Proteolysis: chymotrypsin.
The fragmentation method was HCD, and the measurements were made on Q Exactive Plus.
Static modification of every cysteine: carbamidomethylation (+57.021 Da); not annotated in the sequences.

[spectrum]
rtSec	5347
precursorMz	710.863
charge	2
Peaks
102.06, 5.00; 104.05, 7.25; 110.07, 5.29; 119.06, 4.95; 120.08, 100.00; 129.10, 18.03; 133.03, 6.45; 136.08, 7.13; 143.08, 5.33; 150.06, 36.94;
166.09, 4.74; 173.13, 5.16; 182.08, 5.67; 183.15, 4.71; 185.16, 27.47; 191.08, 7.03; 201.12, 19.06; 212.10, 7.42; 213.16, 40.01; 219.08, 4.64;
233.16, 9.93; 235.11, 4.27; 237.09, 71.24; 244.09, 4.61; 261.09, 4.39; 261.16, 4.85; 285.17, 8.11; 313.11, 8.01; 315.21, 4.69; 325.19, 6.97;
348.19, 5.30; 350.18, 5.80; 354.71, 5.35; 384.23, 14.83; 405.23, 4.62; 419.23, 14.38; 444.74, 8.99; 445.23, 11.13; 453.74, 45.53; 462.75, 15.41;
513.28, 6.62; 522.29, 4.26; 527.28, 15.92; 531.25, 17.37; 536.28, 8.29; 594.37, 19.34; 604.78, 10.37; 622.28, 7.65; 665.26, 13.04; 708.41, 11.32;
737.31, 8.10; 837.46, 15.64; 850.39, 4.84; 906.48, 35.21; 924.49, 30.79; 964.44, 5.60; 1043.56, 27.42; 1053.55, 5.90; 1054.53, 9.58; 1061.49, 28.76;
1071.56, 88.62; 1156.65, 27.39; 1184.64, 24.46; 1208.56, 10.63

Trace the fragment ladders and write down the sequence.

The neutral mass of the precursor (m/z 710.863, 2+) is 1419.711 Da.

Reading the y ions from the C-terminus, with water plus a proton (19.018) as the start:
y1 150.06: +131.04 = M
y2 237.09: +87.03 = S
y3 350.18: +113.09 = L/I
From the final y ion to the whole peptide (MH+): 1070.54 = an open gap

b ladder, read from the N-terminal end, beginning with a proton (1.007):
b2 285.17: +284.16 = a gap that may be Q + R (this step gives no order)
b3 384.23: +99.06 = V
b5 594.37: +210.14 = a gap that may be L/I + P (this step gives no order)
b6 708.41: +114.04 = N
b7 837.46: +129.05 = E
b8 924.49: +87.03 = S
b9 1071.56: +147.07 = F
b10 1184.64: +113.08 = L/I
Last b -> MH+ - H2O (whole peptide): 218.07 = a gap that may be A + M(+15.99), or M + S (this step gives no order)

These steps get as far as [gap 284.16]V[gap 210.14]NESFLSM, leaving the gaps open. L = Leu or Ile.

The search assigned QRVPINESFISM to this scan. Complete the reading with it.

- QR: calculated 284.160, observed 284.16
- PI: calculated 210.137, observed 210.14
Peptide mass: 1419.718 Da (calculated).

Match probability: 0.99
Fragment assignments:
y1: 150.06
y2: 237.09
y3: 350.18
b2: 285.17
b3: 384.23
b5: 594.37
b6: 708.41
b6^2+: 354.71
b7: 837.46
b7^2+: 419.23
b8: 924.49
b8^2+: 462.75
b9: 1071.56
b9^2+: 536.28
b10: 1184.64
y2-H2O: 219.08
b8-H2O: 906.48
b8-H2O^2+: 453.74
b9-H2O: 1053.55
b9-NH3: 1054.53
b9-H2O^2+: 527.28
a9: 1043.56
a10: 1156.65
IS-CO internal: 173.13
IS internal: 201.12
FI-CO internal: 233.16
SF internal: 235.11
NE internal: 244.09
FI internal: 261.16
PIN internal: 325.19
SFI internal: 348.19
imm. E: 102.06
imm. M: 104.05
imm. F: 120.08